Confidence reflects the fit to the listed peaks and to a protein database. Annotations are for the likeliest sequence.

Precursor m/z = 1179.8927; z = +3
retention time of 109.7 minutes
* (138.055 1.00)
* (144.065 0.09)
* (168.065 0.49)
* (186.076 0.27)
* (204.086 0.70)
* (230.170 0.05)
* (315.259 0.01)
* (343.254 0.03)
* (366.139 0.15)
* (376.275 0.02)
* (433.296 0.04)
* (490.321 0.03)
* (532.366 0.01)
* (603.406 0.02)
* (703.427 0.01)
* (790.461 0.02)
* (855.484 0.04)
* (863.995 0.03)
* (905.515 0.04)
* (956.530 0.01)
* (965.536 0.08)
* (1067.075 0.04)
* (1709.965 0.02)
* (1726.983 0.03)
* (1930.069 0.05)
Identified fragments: ox HexNAc fragment = 138.055, ox HexNAc fragment = 144.065, ox HexNAc-2H2O = 168.065, ox HexNAc-H2O = 186.076, ox HexNAc = 204.086, intact tag = 230.170, a1 = 315.259, b1 = 343.254, ox HexHexNAc = 366.139, y1 = 376.275, y2 = 433.296, b2 = 490.321, y3 = 532.366, b3 = 603.406, y5 = 703.427, y6 = 790.461, Y0²⁺ = 863.995, Y1²⁺ = 965.536, Y2²⁺ = 1067.075, Y0 = 1726.983, Y1 = 1930.069
Ranked matches:
- [TMT6plex]-LFLGNYSGNVGK[TMT6plex] with an N-glycan of about 1810 Da, composition not settled, taking the precursor as the M+1 isotope peak: 0.90
Observed mass: 3536.656 Da

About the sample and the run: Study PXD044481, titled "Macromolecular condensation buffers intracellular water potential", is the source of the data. Organism of origin: Mus musculus. The sample: material: primary lung fibroblasts; tmt channels: control, hypoosmotic, hyperosmotic, low temperature, high temperature (duplicates) mixed in one run. Enzyme used for proteolysis: trypsin. Spectra were recorded on Q Exactive using HCD fragmentation.